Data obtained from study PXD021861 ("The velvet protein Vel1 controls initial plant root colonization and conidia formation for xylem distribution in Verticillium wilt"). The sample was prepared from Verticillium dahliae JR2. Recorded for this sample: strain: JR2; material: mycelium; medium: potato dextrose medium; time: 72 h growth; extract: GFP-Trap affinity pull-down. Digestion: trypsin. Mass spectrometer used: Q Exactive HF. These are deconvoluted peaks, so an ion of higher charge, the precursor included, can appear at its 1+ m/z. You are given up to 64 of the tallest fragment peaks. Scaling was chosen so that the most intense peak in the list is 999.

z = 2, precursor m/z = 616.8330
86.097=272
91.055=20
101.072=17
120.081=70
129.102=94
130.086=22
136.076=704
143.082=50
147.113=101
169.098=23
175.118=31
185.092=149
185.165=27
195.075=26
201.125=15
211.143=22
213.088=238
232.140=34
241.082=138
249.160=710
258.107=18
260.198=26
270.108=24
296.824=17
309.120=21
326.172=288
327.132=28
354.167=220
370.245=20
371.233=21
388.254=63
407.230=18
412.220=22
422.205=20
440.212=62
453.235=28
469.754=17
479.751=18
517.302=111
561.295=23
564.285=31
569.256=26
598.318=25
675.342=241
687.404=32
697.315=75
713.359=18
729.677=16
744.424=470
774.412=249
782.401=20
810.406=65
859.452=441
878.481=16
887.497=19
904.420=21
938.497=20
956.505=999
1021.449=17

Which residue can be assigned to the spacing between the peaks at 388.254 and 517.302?
Delta = 129.048; match: glutamate (E) (residue mass 129.043).

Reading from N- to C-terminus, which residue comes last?
Lysine, K.

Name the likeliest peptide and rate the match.
YIPDGGLEQLK
Certainty: probable
Also possible: -

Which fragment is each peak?
147.113 y1; 260.198 y2; 388.254 y3; 517.302 y4; 687.404 y6; 744.424 y7; 859.452 y8; 956.505 y9; 129.102 y1-H2O; 130.086 y1-NH3; 370.245 y3-H2O; 371.233 y3-NH3; 938.497 y9-H2O; 469.754 y9-H2O(2+); 249.160 a2; 185.092 internal-PD-CO; 211.143 internal-IP; 213.088 internal-PD; 258.107 internal-EQ; 270.108 internal-PDG; 326.172 internal-IPD; 327.132 internal-PDGG; 440.212 internal-PDGGL; 569.256 internal-PDGGLE; 86.097 imm. L/I; 101.072 imm. Q; 136.076 imm. Y